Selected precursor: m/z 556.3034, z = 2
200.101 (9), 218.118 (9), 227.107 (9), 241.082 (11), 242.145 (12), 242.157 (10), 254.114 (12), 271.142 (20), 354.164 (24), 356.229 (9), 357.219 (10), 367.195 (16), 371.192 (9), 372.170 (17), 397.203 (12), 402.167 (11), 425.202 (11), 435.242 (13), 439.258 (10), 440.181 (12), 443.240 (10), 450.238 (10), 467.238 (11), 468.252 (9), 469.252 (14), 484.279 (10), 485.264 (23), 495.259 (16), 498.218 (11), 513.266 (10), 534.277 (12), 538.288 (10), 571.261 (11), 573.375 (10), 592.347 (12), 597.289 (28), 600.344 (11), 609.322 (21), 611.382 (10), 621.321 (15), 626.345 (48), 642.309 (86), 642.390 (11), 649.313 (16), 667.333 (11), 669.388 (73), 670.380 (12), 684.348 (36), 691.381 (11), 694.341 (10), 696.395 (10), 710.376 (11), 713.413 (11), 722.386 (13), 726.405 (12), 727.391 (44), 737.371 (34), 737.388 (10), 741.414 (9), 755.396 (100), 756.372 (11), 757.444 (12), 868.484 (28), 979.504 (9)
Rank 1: AQALEELLQP
Assignment confidence: confident, 99%
Not ruled out: none
Elemental formula: C49H82N12O17
Precursor error: +0.1 ppm
Backbone bonds with an ion: 6 of 9
Protein's organism: Caulobacter vibrioides
Peak labels: [(200.10, "b2"), (227.11, "y2-NH3"), (254.11, "b3-NH3"), (271.14, "b3"), (357.22, "y3"), (367.20, "b4-NH3"), (484.28, "int ELLQ"), (485.26, "int LEEL"), (495.26, "b5-H2O"), (513.27, "b5"), (642.31, "b6"), (710.38, "y6-H2O"), (737.39, "b7-H2O"), (755.40, "b7"), (868.48, "b8"), (979.50, "b9-NH3")]

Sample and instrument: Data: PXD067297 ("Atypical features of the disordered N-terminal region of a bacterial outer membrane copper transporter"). Biological source: Caulobacter vibrioides NA1000. Sample details: strain: NA1000; medium: PYE. Enzyme used for proteolysis: trypsin. Data acquired on timsTOF Pro.